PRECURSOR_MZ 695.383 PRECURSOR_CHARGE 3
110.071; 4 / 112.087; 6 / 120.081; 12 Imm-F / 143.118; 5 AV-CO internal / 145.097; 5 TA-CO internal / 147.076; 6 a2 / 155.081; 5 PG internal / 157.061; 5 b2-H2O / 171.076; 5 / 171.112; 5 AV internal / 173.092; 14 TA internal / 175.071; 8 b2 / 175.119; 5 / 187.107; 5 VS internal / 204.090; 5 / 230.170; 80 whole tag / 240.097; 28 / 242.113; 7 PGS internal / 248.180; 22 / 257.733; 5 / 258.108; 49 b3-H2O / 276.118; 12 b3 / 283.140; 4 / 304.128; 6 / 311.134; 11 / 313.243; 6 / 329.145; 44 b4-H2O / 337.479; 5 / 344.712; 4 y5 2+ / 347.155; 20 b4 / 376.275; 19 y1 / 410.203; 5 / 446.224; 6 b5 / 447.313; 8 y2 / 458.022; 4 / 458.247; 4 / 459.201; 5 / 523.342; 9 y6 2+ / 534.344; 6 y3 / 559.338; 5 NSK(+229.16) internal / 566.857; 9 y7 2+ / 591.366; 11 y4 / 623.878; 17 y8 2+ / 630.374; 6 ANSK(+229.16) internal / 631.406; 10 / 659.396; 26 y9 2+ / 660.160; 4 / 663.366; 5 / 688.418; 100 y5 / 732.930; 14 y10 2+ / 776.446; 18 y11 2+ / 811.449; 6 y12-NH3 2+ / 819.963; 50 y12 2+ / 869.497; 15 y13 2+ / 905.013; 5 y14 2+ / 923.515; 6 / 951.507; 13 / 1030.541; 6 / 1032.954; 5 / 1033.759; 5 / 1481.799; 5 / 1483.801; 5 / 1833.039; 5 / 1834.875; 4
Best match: SSTAVSSFANSK(+229.16)PGSAK(+229.16) - confident
Molecular formula: C84[13C]8H152N22[15N]2O30
Matched intensity: 75%
Bonds covered: 15 of 16
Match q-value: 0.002
Organism: Mus musculus
Observed mass: 2083.127 Da
Order not fixed by the main ion series: none

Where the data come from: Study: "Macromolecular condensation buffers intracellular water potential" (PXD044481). The biological material was derived from Mus musculus. Sample details: material: primary lung fibroblasts; tmt channels: control, hypoosmotic, hyperosmotic, low temperature, high temperature (duplicates) mixed in one run. The proteins were cleaved with trypsin. Instrument: Q Exactive, HCD.